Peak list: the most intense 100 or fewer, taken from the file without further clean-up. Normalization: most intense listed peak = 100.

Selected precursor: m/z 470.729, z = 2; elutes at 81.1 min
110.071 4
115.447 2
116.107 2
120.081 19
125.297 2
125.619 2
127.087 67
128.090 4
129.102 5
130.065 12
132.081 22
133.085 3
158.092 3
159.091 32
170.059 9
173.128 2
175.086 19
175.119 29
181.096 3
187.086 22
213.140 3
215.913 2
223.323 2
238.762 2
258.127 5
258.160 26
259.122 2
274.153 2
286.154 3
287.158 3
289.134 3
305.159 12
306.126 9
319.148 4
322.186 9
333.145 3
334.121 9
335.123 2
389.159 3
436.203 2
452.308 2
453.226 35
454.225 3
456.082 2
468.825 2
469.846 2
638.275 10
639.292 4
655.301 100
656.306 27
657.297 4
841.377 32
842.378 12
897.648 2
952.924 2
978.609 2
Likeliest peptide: VWW[Oxidation]MFR
How sure: fair
Competing matches: VWWM[Oxidation]FR (speculative)
The fragments leave the site open.
Fragment ions, assuming the first: immonium F at 120.081; y1-NH3 at 158.092; immonium W at 159.091; y1 at 175.119; a2 at 258.160; b2 at 286.154; y2-NH3 at 305.159; internal-W[Oxidation]M-CO at 306.126; y2 at 322.186; internal-W[Oxidation]M at 334.121; internal-W[Oxidation]M 13C at 335.123; internal-WW[Oxidation] at 389.159; y3-NH3 at 436.203; y3 at 453.226; y3 13C at 454.225; y4-NH3 at 638.275; y4 at 655.301; y4 13C at 656.306; y5 at 841.377; y5 13C at 842.378

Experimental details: Taxonomy: Homo sapiens. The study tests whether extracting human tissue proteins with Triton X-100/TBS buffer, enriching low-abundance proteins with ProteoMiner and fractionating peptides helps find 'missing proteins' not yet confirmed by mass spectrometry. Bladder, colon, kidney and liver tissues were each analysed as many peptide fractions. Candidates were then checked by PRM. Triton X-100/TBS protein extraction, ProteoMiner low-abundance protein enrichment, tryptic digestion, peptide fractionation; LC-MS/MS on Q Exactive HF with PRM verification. Digestion of the proteins employed trypsin. Fragmented by HCD.